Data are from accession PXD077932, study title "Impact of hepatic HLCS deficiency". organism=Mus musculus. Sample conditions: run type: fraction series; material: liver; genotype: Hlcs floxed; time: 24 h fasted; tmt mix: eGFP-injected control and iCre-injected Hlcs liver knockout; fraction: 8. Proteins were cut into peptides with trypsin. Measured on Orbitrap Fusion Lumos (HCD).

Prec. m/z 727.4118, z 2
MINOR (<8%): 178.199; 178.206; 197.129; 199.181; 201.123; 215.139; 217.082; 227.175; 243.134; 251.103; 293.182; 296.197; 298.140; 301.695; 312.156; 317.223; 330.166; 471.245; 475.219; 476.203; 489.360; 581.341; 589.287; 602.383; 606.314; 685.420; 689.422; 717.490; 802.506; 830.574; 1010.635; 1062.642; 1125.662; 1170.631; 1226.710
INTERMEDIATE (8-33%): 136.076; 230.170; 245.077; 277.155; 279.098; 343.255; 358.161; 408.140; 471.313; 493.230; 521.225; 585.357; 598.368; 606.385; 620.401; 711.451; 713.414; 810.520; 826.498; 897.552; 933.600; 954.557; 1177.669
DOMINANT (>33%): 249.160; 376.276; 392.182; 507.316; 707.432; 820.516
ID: LYDEIISLMK[TMT6plex]
Confidence in the match: 99%
Other candidates: none
Mods: a TMT 6/10/11-plex tag on K10
Formula: C64[13C]4H113N12[15N]O19S
Monoisotopic mass: 1452.8101 Da
Precursor error: -0.7 ppm
Matched intensity: 70%
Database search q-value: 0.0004
Protein match: Lysosomal acid lipase/cholesteryl ester hydrolase (Lipa, Q9Z0M5)
Residues: 385-394
Taxon: Mus musculus
Residues the ladder does not order: L1-Y2
Peaks accounted for: immonium Y at 136.08, internal II-CO at 199.18, internal IS at 201.12, internal EI-CO at 215.14, internal DE-CO at 217.08, internal II at 227.18, whole tag at 230.17, internal EI at 243.13, internal DE at 245.08, a2 at 249.16, internal YD-CO at 251.10, b2 at 277.16, internal YD at 279.10, internal DEI at 358.16, y1 at 376.28, b3 at 392.18, internal YDE at 408.14, internal DEII at 471.25, a4 at 493.23, y2 at 507.32, b4 at 521.23, y3 at 620.40, y4-H2O at 689.42, y4 at 707.43, y5-H2O at 802.51, y5 at 820.52, y6 at 933.60, y7 at 1062.64, y8 at 1177.67